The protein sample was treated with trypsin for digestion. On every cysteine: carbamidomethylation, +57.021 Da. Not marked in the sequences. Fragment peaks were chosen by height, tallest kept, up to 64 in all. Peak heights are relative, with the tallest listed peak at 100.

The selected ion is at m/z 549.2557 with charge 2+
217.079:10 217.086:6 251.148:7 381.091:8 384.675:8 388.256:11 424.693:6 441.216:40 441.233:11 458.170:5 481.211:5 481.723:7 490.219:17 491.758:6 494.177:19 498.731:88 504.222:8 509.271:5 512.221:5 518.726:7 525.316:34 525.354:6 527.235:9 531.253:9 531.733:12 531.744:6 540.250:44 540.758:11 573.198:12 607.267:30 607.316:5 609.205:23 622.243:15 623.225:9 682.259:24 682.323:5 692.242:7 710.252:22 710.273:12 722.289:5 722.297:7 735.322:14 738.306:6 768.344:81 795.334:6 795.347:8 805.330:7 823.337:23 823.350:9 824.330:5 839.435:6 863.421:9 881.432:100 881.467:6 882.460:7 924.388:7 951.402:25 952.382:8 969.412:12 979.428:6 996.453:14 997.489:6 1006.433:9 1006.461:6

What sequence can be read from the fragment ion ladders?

The precursor ion at m/z 549.2557 carries charge 2+, so its neutral mass is 1096.497 Da.

Take water plus a proton (19.018) as the start and read the y series from the C-terminus:
y 388.256: +369.238 = residues not identified by this step
y 525.316: +137.060 = H
y 768.344: +243.028 = Y(+79.97)
y 881.432: +113.088 = L/I
y 996.453: +115.021 = D
Last y -> MH+ (whole peptide): 101.05 = T

With a proton (1.007) as the starting point, the b ladder from the N-terminus reads:
b2 217.079: +216.072 = a gap consistent with D + T, or E + S
b 573.198: +356.119 = residues not identified by this step
b 710.252: +137.054 = H
b 823.337: +113.085 = L/I
b 951.402: +128.065 = Q
Between the last b ion and the whole peptide (MH+ - H2O): 128.09 = K

The matched peptide reads TDLY(+79.97)HLQK and has a calculated mass of 1096.495 Da. The masses do not tell L from I, so that choice is not read from the ladders.

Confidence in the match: 99%
Annotation: y6 881.432, y7++ 498.731, y5 768.344, p-H2O++ 540.250, y6++ 441.216, y4 525.316, int LY(+79.97)HL 607.267, b7 951.402, a5 682.259, int DLY(+79.97)H 609.205, b6 823.337, b5 710.252, int LY(+79.97)H 494.177, y7-NH3++ 490.219, y7 996.453, b4 573.198, y3 388.256, b2 217.079, y5++ 384.675, a6 795.347, b6-H2O 805.330, b5-H2O 692.242, int HL 251.148, y7-NH3 979.428